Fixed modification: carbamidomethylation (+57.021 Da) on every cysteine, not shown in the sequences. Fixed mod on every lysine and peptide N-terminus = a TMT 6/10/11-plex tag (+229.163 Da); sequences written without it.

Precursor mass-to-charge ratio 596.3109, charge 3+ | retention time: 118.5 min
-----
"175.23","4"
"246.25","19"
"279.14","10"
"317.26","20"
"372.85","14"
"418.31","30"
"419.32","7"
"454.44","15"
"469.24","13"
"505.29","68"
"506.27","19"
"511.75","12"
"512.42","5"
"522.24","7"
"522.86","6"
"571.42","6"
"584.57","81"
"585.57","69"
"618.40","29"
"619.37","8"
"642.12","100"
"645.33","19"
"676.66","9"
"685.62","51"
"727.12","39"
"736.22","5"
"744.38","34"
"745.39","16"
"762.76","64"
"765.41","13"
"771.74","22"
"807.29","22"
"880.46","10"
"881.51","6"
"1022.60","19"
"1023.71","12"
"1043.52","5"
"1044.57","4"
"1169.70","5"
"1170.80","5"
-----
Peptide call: TNAEVYDFLSTAAR
Estimated probability: 99%
PTMs: only the fixed ones; Formula: C76[13C]4H124N19[15N]O26; Calculated monoisotopic mass: 1785.9100 Da; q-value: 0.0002; Order not fixed by the main ion series: T1-E4
Marked peaks: 175.23 y1; 246.25 y2; 317.26 y3; 418.31 y4; 505.29 y5; 618.40 y6; 765.41 y7; 880.46 y8; 1043.52 y9; 522.24 y9(2+); 645.33 b4; 744.38 b5; 372.85 b5(2+); 454.44 b6(2+); 1022.60 b7; 511.75 b7(2+); 1169.70 b8; 642.12 b9(2+); 685.62 b10(2+); 736.22 b11(2+); 771.74 b12(2+); 807.29 b13(2+); 676.66 b10-H2O(2+); 727.12 b11-H2O(2+); 419.32 y4 M+1; 506.27 y5 M+1; 619.37 y6 M+1; 745.39 b5 M+1; 881.51 y8 M+1; 1023.71 b7 M+1; 1170.80 b8 M+1

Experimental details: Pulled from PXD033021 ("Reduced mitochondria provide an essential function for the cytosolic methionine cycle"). Species: Paratrimastix pyriformis. Conditions of this sample: material: cells; tmt channels: differential centrifugation subcellular fractions (LOPIT). Digested with trypsin. Acquisition: CID on Orbitrap Fusion. MS2 resolution: low (0.5 m/z tolerance).